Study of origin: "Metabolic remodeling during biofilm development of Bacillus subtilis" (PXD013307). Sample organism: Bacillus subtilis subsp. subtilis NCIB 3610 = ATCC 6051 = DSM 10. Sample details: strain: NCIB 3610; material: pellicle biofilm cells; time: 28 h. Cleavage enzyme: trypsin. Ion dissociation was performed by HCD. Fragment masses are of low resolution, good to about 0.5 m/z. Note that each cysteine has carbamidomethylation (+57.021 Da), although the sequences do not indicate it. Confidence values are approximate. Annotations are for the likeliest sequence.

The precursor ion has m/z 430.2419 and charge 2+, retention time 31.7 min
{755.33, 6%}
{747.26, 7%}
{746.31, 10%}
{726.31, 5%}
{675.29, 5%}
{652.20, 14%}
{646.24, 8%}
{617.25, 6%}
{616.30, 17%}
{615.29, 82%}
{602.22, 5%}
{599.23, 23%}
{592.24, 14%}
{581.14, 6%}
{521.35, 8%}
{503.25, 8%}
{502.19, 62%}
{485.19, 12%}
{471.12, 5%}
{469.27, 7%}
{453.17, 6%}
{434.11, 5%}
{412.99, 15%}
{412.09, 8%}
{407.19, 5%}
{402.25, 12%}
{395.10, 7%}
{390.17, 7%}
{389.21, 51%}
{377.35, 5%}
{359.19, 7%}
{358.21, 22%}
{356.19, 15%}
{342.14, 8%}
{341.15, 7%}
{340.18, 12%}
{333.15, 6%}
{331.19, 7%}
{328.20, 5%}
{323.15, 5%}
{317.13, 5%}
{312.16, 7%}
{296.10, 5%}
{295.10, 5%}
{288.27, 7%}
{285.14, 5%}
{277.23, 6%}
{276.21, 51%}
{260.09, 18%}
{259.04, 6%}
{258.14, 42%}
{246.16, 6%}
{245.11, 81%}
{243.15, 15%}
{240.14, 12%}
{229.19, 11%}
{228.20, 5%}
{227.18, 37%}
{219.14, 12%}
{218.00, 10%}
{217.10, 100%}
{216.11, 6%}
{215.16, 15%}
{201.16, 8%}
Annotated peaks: 276.21 -> y_2 +EK, 389.21 -> y_3 +I, 502.19 -> y_4 +L, 615.29 -> y_5 +L, 245.11 -> b_2 +DE, 358.21 -> b_3 +L, 471.12 -> b_4 +L, 227.18 -> b_2-H2O, 340.18 -> b_3-H2O, 453.17 -> b_4-H2O, 217.10 -> a_2, 359.19 -> b_3 isotope, 390.17 -> y_3 isotope, 503.25 -> y_4 isotope, 616.30 -> y_5 isotope
Rank 1: DELLIEK 95%
Elemental formula: C38H66N8O14 | Calculated monoisotopic mass: 858.4698 Da | Precursor error: -0.7 ppm | Matched intensity: 55% | Bonds covered: 4 of 6 | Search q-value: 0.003 | Source protein: Orotidine 5'-phosphate decarboxylase (pyrF, P25971) | Residues: 132-138 | Organism: Bacillus subtilis | Observed mass: 858.469 Da | Order taken from the database: D1-E2, E6-K7